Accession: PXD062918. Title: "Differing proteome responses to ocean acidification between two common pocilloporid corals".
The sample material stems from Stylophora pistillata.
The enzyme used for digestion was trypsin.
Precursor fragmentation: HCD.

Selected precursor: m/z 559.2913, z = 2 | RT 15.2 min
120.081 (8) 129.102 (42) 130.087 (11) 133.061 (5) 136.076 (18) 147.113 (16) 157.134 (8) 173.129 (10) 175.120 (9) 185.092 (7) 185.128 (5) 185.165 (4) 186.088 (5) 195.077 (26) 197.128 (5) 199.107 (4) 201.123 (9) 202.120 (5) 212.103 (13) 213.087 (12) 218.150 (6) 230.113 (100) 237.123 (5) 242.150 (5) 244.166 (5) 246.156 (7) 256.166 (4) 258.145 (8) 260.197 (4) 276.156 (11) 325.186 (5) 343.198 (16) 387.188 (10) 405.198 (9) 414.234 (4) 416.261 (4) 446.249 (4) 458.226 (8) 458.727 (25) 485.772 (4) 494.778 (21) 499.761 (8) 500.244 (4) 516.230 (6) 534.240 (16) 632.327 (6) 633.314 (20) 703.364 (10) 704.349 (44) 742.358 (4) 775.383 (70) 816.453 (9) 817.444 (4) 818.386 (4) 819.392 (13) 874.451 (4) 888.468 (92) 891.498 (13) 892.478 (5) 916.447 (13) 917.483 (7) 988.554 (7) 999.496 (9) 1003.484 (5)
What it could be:
1. TQLAAVEEEK (high, 99%)
Molecular formula: C47H80N12O19; Matched intensity: 64%; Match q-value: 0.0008; Source protein: Uncharacterized protein (M1SUN2); Position in protein: 601-610; Taxon: Stylophora pistillata; Residues whose order the peaks leave open: T1-Q2
Fragment assignments:
- 129.102: y1-H2O
- 130.087: y1-NH3
- 147.113: y1
- 157.134: internal LA-CO
- 185.128: internal LA
- 202.120: a2
- 212.103: b2-H2O
- 213.087: b2-NH3
- 230.113: b2
- 242.150: internal QL
- 256.166: internal LAA
- 258.145: y2-H2O
- 276.156: y2
- 325.186: b3-H2O
- 343.198: b3
- 387.188: y3-H2O
- 405.198: y3
- 414.234: b4
- 499.761: y9-H2O²⁺
- 516.230: y4-H2O
- 534.240: y4
- 633.314: y5
- 704.349: y6
- 775.383: y7
- 888.468: y8
- 999.496: y9-NH3